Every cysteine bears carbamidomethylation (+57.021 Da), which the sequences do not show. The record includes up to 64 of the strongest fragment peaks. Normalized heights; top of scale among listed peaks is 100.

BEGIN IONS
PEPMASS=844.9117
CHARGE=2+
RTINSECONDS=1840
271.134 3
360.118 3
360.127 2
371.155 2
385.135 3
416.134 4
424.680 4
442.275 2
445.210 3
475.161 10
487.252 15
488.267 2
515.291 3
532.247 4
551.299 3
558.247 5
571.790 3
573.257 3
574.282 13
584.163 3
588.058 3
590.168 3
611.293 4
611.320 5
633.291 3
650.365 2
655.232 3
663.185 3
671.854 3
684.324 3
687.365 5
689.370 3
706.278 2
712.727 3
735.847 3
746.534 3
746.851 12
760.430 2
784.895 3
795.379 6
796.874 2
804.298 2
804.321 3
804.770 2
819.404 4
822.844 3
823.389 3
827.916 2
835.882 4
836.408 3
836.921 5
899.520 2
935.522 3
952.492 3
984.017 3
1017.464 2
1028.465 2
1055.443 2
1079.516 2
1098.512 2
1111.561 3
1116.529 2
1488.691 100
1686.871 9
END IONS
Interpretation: VTPM(ox)DDDLVISPADGK - fairly high
PTMs: oxidation on M4; Share of listed intensity explained: 46%; Cleavages seen: 7 of 15; From protein: Phosphatidylserine decarboxylase proenzyme (psd, Q57ES4); Precursor neutral mass: 1687.809 Da
Peaks accounted for: 1488.691 y14; 487.252 y5; 574.282 y6; 795.379 y15^2+; 687.365 y7; 1111.561 y11-H2O; 735.847 y14-H2O^2+; 445.210 b4; 371.155 int. SPAD; 899.520 y9

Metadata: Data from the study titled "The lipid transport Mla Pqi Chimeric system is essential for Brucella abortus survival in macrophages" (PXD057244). Sampled organism(s): Brucella abortus. Enzymatic digestion was performed using trypsin. The peptides were measured on timsTOF Pro.